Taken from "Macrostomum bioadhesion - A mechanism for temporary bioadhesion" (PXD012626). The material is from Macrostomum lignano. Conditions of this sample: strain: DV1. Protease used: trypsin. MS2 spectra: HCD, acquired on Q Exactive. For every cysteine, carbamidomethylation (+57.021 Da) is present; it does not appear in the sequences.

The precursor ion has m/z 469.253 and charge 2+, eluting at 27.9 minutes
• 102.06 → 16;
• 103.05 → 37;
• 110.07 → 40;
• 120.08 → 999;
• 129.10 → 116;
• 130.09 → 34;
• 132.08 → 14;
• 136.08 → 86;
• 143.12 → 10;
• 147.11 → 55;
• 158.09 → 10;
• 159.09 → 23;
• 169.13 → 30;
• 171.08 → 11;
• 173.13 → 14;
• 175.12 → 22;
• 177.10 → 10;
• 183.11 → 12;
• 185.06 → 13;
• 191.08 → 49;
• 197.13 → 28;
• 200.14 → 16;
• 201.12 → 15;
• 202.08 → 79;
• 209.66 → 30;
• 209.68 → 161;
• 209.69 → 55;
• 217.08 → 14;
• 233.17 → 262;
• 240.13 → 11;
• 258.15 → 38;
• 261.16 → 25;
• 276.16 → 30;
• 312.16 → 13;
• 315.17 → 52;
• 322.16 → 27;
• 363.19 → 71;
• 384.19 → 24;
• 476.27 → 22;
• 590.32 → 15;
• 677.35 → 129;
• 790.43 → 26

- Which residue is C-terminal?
  Lysine, i.e. K.

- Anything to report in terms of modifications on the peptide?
  No reportable modification.

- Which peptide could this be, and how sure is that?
  FLSNLSEK
Chance of being right: 99%

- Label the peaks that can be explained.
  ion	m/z
y1+	147.11
y2+	276.16
y3+	363.19
y4+	476.27
y5+	590.32
y6+	677.35
y7+	790.43
b2+	261.16
y1-H2O+	129.10
y1-NH3+	130.09
y2-H2O+	258.15
a2+	233.17
int LS-CO	173.13
int LS-H2O	183.11
int LS	201.12
int SN	202.08
int SE	217.08
int LSN	315.17
imm E	102.06
imm F	120.08